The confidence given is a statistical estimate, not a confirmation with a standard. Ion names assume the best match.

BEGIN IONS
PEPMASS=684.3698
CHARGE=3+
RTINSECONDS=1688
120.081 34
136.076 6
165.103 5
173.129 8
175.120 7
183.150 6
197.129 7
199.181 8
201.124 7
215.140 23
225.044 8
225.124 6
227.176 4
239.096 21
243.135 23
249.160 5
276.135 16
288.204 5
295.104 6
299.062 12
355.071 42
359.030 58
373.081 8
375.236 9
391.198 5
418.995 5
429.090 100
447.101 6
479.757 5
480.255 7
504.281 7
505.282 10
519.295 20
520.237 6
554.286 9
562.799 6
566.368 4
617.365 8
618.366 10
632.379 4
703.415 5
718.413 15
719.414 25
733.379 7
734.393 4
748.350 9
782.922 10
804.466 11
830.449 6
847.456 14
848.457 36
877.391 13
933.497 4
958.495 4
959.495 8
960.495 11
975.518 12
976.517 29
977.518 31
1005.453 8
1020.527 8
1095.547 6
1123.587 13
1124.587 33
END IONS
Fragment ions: {"y1": 175.120, "y2": 288.204, "y8": 977.518, "b3": 391.198, "b4": 504.281, "b5": 617.365, "y8-H2O": 959.495, "y8-NH3": 960.495, "y8-H2O++": 480.255, "imm Y": 136.076}
Leading candidate: (+57.02)-YGLLIAKEEMDKVDTLR - doubtful, 35%; else none of these - leaning, 65%

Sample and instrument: The digestion used trypsin. These are HCD spectra acquired on Orbitrap Fusion Lumos.